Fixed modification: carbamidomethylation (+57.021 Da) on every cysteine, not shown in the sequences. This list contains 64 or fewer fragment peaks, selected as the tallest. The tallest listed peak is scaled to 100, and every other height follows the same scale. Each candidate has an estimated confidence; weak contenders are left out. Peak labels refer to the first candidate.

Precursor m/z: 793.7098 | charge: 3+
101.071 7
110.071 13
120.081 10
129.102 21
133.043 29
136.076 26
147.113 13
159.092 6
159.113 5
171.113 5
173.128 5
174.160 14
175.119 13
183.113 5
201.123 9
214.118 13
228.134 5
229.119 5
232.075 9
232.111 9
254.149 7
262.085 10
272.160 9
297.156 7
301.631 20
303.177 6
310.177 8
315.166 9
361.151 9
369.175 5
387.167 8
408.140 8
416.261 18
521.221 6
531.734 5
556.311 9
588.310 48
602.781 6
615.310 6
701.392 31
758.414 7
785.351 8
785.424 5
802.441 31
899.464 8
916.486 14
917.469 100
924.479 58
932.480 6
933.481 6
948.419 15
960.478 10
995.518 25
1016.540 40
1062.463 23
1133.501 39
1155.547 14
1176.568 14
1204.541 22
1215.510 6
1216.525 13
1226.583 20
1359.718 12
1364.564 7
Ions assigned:
175.119: y1+
303.177: y2+
416.261: y3+
588.310: y5+
701.392: y6+
802.441: y7+
916.486: y8+
785.351: b7+
948.419: b8+
1062.463: b10+
531.734: b10++
1133.501: b11+
1204.541: b12+
1364.564: b13+
899.464: y8-NH3+
159.113: a2+
254.149: internal TLG-H2O
272.160: internal TLG
297.156: internal VNT-H2O
315.166: internal VNT
101.071: immonium Q
110.071: immonium H
120.081: immonium F
133.043: immonium C(cam)
136.076: immonium Y
Likeliest peptide: SVEHFGQYGGAACVNTLGDIQR
Estimated confidence: 0.99
Lower-ranked matches: -
Formula: C101H155N31O34S; Calculated monoisotopic mass: 2378.1073 Da; Explained intensity: 43%; Bonds covered: 13 of 21; Measured neutral mass: 2378.108 Da

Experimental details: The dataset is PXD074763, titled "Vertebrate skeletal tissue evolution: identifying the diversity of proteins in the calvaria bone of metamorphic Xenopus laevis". Species: Xenopus laevis. Recorded for this sample: material: calvaria bone (frontoparietal); time: stage NF60 (metamorphic tadpole). Proteolytic enzyme: trypsin. Source instrument: Q Exactive HF-X. Multiply charged fragments may be listed at their singly charged m/z, since the data were charge-deconvoluted.